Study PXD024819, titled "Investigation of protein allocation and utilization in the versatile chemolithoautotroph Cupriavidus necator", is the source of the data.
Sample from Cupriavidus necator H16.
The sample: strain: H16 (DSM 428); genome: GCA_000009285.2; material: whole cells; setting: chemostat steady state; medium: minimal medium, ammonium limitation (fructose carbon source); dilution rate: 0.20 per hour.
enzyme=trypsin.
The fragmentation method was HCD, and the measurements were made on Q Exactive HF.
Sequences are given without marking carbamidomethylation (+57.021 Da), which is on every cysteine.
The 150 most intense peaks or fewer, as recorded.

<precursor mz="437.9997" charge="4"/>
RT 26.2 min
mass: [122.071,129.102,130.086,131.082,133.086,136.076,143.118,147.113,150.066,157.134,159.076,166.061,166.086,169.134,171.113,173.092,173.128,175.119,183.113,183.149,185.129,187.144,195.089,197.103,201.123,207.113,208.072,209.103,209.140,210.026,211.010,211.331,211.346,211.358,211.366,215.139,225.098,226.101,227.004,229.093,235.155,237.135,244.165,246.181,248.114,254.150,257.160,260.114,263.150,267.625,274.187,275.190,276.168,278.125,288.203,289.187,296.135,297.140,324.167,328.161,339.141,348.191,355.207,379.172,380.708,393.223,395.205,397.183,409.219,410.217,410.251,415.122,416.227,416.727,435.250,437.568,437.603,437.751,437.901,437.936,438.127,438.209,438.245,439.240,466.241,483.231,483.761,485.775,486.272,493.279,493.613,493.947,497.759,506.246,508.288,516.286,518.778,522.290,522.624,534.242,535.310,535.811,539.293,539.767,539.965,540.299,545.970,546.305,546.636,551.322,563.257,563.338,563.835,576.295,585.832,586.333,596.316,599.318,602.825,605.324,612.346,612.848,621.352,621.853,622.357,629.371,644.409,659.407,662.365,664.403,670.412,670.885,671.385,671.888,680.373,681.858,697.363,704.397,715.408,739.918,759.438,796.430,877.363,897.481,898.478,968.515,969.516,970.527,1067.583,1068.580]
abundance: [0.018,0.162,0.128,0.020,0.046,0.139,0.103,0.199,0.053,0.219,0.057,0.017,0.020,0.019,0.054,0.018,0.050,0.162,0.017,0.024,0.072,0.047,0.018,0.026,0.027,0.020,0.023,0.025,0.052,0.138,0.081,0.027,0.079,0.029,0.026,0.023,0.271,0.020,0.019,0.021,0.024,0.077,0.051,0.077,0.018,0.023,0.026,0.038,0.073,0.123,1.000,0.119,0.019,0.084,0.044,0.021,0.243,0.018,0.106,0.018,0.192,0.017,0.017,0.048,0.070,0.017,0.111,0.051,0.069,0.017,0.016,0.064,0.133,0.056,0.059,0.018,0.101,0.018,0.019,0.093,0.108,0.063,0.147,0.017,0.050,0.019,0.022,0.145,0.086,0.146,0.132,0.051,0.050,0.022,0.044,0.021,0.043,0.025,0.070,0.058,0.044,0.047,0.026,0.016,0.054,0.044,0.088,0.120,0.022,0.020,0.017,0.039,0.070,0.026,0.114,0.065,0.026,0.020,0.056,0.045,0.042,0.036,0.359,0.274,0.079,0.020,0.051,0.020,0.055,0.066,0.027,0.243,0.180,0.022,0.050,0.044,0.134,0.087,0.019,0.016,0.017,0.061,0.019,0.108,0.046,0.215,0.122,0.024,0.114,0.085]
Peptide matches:
- IASHVATVTLNRPDVR [very high, 99%]
Formula: C75H129N25O23
Theoretical neutral mass: 1747.9693 Da
Precursor error: +0.2 ppm
Explained intensity: 45%
Backbone bonds with an ion: 11 of 15
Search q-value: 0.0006
Protein match: Enoyl-CoA hydratase/carnithine racemase (H16_A0179, Q0KF90)
Protein positions: 10-25
Organism: Cupriavidus necator
Residues whose order the peaks leave open: L10-D14
Fragment annotation: {"157.134": "a2", "175.119": "y1", "185.129": "b2", "244.165": "a3", "254.150": "b3-H2O", "257.160": "y2-NH3", "274.187": "y2", "275.190": "y2 M+1", "278.125": "int ASH-H2O", "296.135": "int ASH", "297.140": "int ASH M+1", "324.167": "int SHV", "395.205": "int ASHV", "409.219": "b4", "435.250": "y7++", "483.231": "int NRPD", "485.775": "y8++", "486.272": "y8++ M+1", "493.279": "y13+++", "493.613": "y13+++ M+1", "493.947": "y13+++ M+2", "508.288": "b5", "522.290": "y14+++", "535.310": "y9++", "535.811": "y9++ M+1", "545.970": "y15+++", "546.305": "y15+++ M+1", "546.636": "y15+++ M+2", "585.832": "y10++", "586.333": "y10++ M+1", "612.346": "y11-H2O++", "612.848": "y11-H2O++ M+1", "621.352": "y11++", "621.853": "y11++ M+1", "622.357": "y11++ M+2", "662.365": "b7-H2O", "670.885": "y12++", "671.385": "y12++ M+1", "671.888": "y12++ M+2", "680.373": "b7"}